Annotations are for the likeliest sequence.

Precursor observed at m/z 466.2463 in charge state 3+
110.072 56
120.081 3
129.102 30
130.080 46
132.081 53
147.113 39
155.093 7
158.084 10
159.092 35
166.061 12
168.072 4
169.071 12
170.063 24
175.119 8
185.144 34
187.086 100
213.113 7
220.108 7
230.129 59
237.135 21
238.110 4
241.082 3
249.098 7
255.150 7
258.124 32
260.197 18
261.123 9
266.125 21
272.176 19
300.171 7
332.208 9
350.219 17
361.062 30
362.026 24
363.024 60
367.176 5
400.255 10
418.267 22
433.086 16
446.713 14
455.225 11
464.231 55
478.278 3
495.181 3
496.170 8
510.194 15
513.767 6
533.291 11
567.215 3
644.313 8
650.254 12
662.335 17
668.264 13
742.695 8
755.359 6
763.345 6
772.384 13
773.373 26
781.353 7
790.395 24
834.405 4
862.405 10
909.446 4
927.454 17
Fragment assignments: y1+ +K at 147.113, y2+ +L at 260.197, y4+ +GT at 418.267, y5+ +D at 533.291, y6+ +E at 662.335, y7+ +Q at 790.395, y8+ +H at 927.454, y8++ at 464.231, y9++ +V at 513.767, b2+ +AW at 258.124, y1-H2O+ at 129.102, y4-H2O+ at 400.255, y7-H2O+ at 772.384, y7-NH3+ at 773.373, y8-H2O+ at 909.446, y8-H2O++ at 455.225, a2+ at 230.129, internal-LVH at 350.219, internal-LVHQ at 478.278, internal-HQED at 510.194, imm H at 110.072, imm W at 159.092
Best hit: AWLVHQEDGTLK
Conf.: high, 99%
Other possibilities: none
Modified residues: none; Elemental formula: C63H97N17O19; Theoretical neutral mass: 1395.7147 Da; Precursor mass error: +1.7 ppm; Measured neutral mass: 1395.717 Da; Cleavage: one end was not made by the enzyme

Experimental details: Organism(s): Cercospora armoraciae. Recorded for this sample: material: hyphal exudate droplets; medium: potato dextrose agar; time: 20 days growth. The proteins underwent trypsin digestion. Measured on Orbitrap Fusion Lumos.